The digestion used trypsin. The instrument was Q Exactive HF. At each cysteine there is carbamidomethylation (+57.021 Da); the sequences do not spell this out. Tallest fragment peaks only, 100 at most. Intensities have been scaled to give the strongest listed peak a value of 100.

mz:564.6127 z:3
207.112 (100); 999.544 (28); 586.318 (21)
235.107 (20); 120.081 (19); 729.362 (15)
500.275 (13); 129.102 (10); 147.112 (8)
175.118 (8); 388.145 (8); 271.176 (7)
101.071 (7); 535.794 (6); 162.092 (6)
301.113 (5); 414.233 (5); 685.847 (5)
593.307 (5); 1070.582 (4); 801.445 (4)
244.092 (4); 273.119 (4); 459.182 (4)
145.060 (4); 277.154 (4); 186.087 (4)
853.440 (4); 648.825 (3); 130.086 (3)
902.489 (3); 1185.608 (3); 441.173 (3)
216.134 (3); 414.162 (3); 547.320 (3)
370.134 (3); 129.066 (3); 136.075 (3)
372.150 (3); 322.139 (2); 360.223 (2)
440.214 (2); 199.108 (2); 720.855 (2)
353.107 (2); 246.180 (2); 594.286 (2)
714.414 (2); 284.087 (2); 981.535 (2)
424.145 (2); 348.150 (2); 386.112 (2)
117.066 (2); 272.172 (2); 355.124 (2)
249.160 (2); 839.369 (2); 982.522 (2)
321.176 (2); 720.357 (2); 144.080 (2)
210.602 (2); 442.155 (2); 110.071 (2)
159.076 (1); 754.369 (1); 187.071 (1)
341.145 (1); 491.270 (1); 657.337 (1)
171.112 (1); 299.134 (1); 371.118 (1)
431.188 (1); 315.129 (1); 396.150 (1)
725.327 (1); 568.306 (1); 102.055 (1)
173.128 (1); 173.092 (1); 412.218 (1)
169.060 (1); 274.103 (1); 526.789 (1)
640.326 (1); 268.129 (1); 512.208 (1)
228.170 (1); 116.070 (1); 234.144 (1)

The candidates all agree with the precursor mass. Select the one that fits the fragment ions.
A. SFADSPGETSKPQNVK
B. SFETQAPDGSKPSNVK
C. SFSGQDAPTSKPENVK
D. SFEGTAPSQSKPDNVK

It's C: SFSGQDAPTSKPENVK.

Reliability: 0.99
Ion assignments: 207.112 [a2], 999.544 [y9], 586.318 [y5], 235.107 [b2], 120.081 [F immonium], 729.362 [y14(2+)], 500.275 [y9(2+)], 129.102 [y1-H2O], 147.112 [y1], 388.145 [int SGQD], 101.071 [Q immonium], 535.794 [y10(2+)], 301.113 [int GQD], 414.233 [int PTSK], 685.847 [y13(2+)], 593.307 [y11(2+)], 1070.582 [y10], 801.445 [y7], 244.092 [int QD], 273.119 [int SGQ], 145.060 [int SG], 186.087 [int GQ], 648.825 [y12-NH3(2+)], 130.086 [y1-NH3], 902.489 [y8], 1185.608 [y11], 216.134 [int SK], 372.150 [int GQDA], 322.139 [b3], 360.223 [y3], 440.214 [int PENV], 199.108 [int PT], 720.855 [y14-NH3(2+)], 246.180 [y2], 714.414 [y6], 981.535 [y9-H2O], 117.066 [int SG-CO], 982.522 [y9-NH3], 720.357 [y14-H2O(2+)], 159.076 [int DA-CO], 187.071 [int DA], 341.145 [int PEN], 491.270 [y9-H2O(2+)], 657.337 [y12(2+)], 171.112 [int PT-CO], 315.129 [int QDA], 568.306 [y5-H2O], 102.055 [E immonium], 526.789 [y10-H2O(2+)], 640.326 [int PTSKPE], 228.170 [y2-H2O]